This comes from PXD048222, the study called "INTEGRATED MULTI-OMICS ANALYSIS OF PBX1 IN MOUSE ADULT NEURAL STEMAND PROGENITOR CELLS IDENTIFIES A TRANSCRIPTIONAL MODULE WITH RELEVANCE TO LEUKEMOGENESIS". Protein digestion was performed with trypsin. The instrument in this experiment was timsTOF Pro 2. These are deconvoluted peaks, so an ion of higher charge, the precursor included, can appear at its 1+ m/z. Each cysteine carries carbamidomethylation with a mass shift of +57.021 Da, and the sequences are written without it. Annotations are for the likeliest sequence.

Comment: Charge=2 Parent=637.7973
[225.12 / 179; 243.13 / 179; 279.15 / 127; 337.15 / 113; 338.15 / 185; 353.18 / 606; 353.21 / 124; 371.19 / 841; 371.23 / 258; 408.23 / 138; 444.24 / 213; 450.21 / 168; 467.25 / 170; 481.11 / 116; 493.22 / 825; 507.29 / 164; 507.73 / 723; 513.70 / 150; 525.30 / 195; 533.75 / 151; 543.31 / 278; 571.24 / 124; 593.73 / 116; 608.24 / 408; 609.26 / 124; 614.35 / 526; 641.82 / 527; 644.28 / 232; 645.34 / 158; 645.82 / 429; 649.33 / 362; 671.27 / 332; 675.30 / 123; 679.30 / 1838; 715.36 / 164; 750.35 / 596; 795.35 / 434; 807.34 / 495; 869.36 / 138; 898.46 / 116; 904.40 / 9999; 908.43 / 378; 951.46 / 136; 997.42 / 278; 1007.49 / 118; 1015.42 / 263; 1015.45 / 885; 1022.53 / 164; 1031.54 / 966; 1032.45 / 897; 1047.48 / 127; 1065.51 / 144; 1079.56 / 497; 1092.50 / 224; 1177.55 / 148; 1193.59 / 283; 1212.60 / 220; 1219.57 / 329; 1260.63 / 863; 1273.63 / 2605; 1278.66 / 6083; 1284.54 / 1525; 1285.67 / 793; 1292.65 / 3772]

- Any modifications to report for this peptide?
  Negative.

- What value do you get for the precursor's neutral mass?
  By the relation M = (m/z − 1.00728) × 2, M is 1273.580 Da.

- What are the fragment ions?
  * 493.22 = y5
* 608.24 = y6
* 807.34 = y8
* 904.40 = y9
* 1032.45 = y10
* 243.13 = b2
* 371.19 = b3
* 1015.42 = y10-NH3
* 507.73 = y10-H2O^2+
* 225.12 = b2-H2O
* 353.18 = b3-H2O
* 649.33 = b6-H2O

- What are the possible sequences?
  ELQPQADSGDSK [99%]

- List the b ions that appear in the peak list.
  b2 and b3.

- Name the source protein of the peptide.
  Nuclear receptor coactivator 3 (Ncoa3, O09000), residues 746 to 757.